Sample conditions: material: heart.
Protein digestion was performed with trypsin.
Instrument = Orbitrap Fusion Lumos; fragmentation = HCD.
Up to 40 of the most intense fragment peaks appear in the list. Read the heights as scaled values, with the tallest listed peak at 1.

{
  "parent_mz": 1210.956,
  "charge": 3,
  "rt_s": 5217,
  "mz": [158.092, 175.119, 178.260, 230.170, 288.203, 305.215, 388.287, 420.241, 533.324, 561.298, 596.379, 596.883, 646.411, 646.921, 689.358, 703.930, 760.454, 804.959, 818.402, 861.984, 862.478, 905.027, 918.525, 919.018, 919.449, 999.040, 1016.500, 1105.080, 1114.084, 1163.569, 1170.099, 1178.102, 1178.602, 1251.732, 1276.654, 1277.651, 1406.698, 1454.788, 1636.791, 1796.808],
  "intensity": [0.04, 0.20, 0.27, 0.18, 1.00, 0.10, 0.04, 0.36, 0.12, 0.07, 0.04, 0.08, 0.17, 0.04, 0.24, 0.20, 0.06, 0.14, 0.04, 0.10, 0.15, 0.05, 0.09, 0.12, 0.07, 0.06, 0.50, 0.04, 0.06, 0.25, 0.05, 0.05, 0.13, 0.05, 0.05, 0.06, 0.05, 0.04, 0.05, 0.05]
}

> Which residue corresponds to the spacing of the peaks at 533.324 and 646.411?
The distance between the peaks is 113.087, which fits the residue mass of leucine or isoleucine (L/I), 113.084.

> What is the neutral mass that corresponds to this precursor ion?
3629.846 Da; that is (m/z − 1.00728) times 3.

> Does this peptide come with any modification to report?
Yep: a TMTpro tag on the N-terminus, a TMTpro tag on K5 and carbamidomethylation on C12.

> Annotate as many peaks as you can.
* 158.09 = y1-17
* 175.12 = y1
* 288.20 = y2
* 305.22 = intact tag
* 420.24 = b1
* 533.32 = b2
* 561.30 = y5
* 596.88 = b5^2+
* 646.41 = b3
* 689.36 = y7
* 703.93 = b7^2+
* 760.45 = b4
* 804.96 = b9^2+
* 818.40 = y8
* 861.98 = b10^2+
* 862.48 = b10^2+ isotope
* 918.53 = b11^2+
* 919.45 = y9
* 1016.50 = y10
* 1105.08 = b14-17^2+
* 1163.57 = y11
* 1178.10 = b15^2+
* 1178.60 = b15^2+ isotope
* 1276.65 = y12
* 1277.65 = y12 isotope

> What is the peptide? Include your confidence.
1) (+304.21)-DLLNK(+304.21)VDSDNLC(+57.02)TEEIFPTEGAGTDLR: very strong, 99%

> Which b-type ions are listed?
b1, b2, b3, b4, b5, b7, b9, b10, b11 and b15.

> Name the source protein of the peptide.
NADH-ubiquinone oxidoreductase 75 kDa subunit, mitochondrial (Ndufs1, Q91VD9), residues 356 to 382.

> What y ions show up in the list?
y1, y2, y5, y7, y8, y9, y10, y11 and y12.